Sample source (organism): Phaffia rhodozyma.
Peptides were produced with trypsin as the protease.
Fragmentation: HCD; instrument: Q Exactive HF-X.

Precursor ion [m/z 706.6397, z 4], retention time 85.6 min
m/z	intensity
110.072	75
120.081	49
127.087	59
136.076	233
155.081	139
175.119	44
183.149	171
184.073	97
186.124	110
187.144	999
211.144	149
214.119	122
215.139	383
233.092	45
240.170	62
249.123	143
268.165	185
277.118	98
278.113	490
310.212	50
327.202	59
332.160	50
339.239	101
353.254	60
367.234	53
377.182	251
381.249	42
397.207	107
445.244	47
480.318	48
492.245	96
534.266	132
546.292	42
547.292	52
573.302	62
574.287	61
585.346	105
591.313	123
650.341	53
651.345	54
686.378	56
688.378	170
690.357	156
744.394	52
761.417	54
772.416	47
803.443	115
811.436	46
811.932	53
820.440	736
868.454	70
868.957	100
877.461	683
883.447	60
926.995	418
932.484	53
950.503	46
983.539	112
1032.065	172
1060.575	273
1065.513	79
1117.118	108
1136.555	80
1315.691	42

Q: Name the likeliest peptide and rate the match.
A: TIYNVLGPLVNPARPQGMVIGVHSYK - confident, 99%

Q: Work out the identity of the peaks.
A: immonium H at 110.072; internal GP-CO at 127.087; immonium Y at 136.076; internal GP at 155.081; internal PL-CO at 183.149; internal NV-CO at 186.124; a2 at 187.144; internal PL at 211.144; internal NV at 214.119; b2 at 215.139; internal LGP at 268.165; internal YN at 278.113; internal PLV at 310.212; internal NVL at 327.202; internal VLGP at 367.234; internal YNV at 377.182; internal LGPL at 381.249; y3 at 397.207; b4 at 492.245; y4 at 534.266; y15 3+ at 547.292; b5-H2O at 573.302; b5-NH3 at 574.287; b5 at 591.313; y19 3+ at 688.378; y6 at 690.357; b7-NH3 at 744.394; b7 at 761.417; y7 at 803.443; y15-H2O 2+ at 811.436; y15-NH3 2+ at 811.932; y15 2+ at 820.440; y16-H2O 2+ at 868.454; y16-H2O 2+ 13C at 868.957; y16 2+ at 877.461; y17 2+ at 926.995; y18 2+ at 983.539; y19 2+ at 1032.065; y20 2+ at 1060.575; y21 2+ at 1117.118; y12 at 1315.691

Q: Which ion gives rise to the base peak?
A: The ion a2 gives the peak at m/z 187.144; it corresponds to the first 2 residues (TI), charge 1+, minus CO.

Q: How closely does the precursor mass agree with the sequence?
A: The calculated value is m/z 706.6389, and the resulting error is +1.1 ppm.

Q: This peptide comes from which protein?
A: Anthranilate phosphoribosyltransferase (A0A0F7SJ56), residues 192 to 217.

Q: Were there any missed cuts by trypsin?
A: None were missed.